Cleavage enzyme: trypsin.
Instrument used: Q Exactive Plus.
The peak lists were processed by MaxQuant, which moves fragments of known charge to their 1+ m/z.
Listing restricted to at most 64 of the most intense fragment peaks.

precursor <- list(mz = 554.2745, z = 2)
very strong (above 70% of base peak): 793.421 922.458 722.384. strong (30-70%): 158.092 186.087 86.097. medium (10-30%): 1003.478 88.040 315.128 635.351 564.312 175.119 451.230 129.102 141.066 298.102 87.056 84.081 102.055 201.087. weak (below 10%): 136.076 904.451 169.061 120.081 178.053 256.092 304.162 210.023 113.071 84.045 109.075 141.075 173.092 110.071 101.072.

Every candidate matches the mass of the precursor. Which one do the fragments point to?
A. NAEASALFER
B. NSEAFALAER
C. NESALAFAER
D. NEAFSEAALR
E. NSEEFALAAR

Option: A; peptide: NAEASALFER. Count the b and y ions that match: 10 for A, 2 for B, 2 for C, 3 for D and 1 for E.

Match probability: 0.99
Fragment matches: immonium E-H2O at 84.045, immonium L/I at 86.097, a1 at 87.056, immonium E at 102.055, immonium F at 120.081, a2 at 158.092, b2-NH3 at 169.061, int(AE-CO) at 173.092, y1 at 175.119, b2 at 186.087, int(AE) at 201.087, b3-NH3 at 298.102, y2 at 304.162, b3 at 315.128, y3 at 451.230, y4 at 564.312, y5 at 635.351, y6 at 722.384, y7 at 793.421, y8-H2O at 904.451, y8 at 922.458